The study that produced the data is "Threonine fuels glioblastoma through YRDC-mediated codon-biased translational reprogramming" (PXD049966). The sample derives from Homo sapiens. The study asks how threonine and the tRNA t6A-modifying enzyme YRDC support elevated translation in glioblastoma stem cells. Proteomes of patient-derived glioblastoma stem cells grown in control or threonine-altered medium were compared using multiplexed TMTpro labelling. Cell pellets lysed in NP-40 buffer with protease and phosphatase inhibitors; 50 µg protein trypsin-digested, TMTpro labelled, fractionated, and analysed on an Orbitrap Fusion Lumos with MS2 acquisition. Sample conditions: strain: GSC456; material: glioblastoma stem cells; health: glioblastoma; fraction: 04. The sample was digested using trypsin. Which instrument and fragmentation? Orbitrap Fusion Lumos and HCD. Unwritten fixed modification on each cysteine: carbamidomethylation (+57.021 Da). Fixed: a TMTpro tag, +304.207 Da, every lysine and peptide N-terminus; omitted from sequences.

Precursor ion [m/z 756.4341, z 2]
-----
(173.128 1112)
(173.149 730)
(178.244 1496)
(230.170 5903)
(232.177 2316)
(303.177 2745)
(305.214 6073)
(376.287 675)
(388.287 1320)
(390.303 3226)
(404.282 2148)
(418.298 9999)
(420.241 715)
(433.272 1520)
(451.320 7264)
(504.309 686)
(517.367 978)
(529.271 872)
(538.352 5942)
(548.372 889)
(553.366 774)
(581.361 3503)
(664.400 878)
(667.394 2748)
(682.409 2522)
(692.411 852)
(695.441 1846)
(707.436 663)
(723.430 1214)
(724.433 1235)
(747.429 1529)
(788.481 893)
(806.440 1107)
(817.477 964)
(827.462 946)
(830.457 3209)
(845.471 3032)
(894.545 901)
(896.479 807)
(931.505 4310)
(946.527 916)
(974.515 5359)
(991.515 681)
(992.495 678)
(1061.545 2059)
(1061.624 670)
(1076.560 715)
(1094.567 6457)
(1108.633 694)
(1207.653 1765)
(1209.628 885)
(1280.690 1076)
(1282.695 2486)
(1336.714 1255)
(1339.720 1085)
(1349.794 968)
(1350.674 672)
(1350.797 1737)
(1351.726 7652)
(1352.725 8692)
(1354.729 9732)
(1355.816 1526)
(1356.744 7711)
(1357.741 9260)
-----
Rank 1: LYTYESK
Estimated probability: 0.99
Could also be: none in contention
Modifications: only the fixed ones; Elemental formula: C58[13C]14H112N10[15N]4O20; Monoisotopic mass: 1510.8528 Da; Mass error: +0.5 ppm; Intensity explained: 43%; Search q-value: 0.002; Protein's organism: Homo sapiens; Order not shown by the fragments: none
Identified fragments: 305.214 -> cleaved tag, 390.303 -> a1, 418.298 -> b1, 451.320 -> y1, 538.352 -> y2, 553.366 -> a2, 581.361 -> b2, 664.400 -> b3-18, 667.394 -> y3, 682.409 -> b3, 747.429 -> precursor-18^2, 817.477 -> a4, 827.462 -> b4-18, 830.457 -> y4, 845.471 -> b4, 931.505 -> y5, 974.515 -> b5, 1061.545 -> b6, 1076.560 -> y6-18, 1094.567 -> y6